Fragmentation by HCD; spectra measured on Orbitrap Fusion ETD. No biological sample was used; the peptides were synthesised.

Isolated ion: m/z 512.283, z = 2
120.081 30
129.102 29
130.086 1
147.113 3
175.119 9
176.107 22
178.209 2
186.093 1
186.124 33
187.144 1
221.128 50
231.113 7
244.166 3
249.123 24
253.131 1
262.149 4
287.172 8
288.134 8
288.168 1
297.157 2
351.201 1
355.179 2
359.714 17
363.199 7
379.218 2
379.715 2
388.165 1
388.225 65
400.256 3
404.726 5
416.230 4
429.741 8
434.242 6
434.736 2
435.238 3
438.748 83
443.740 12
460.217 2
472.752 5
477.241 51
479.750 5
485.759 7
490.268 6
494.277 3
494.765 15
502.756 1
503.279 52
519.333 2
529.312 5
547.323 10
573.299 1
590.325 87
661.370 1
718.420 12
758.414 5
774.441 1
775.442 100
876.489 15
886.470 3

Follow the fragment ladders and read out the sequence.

Charge 2+ and m/z 512.283 put the neutral mass of the precursor at 1022.551 Da.

The y ladder begins at 19.018 (water plus a proton) and is read from the C-terminus:
y1 175.119: +156.101 = R
y2 262.149: +87.030 = S
y3 363.199: +101.050 = T
y4 477.241: +114.042 = N
y5 590.325: +113.084 = L/I
y6 718.420: +128.095 = K
y7 775.442: +57.022 = G
y8 876.489: +101.047 = T
MH+ - last y ion: 147.07 = F

b series, read from the N-terminus, beginning at a proton (1.007):
b2 249.123: +248.116 = a gap, perhaps F + T
b4 434.242: +185.119 = a gap, perhaps G + K
b5 547.323: +113.081 = L/I
b6 661.370: +114.047 = N
From the last b ion to the whole peptide (MH+, less water): 344.18 = a gap (residues unknown)

The assignment is FTGKINTSR, and calculation gives its mass as 1022.551 Da. The ladders do not distinguish L from I.

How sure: secure
Peak labels: y1 at 175.119, y2 at 262.149, y3 at 363.199, y4 at 477.241, y5 at 590.325, y6 at 718.420, y6(2+) at 359.714, y7 at 775.442, y7(2+) at 388.225, y8 at 876.489, y8(2+) at 438.748, b2 at 249.123, b4 at 434.242, b5 at 547.323, b6 at 661.370, y4-17 at 460.217, y5-17 at 573.299, y6-17(2+) at 351.201, y7-17 at 758.414, y7-18(2+) at 379.218, y7-17(2+) at 379.715, y8-18(2+) at 429.741, b2-18 at 231.113, b3-18 at 288.134, b4-18 at 416.230, b5-18 at 529.312, a2 at 221.128, a5 at 519.333, prec-18(2+) at 503.279, internal-GK at 186.124, internal-TGK at 287.172, internal-TGKI at 400.256, imm F at 120.081, b4 M+1 at 435.238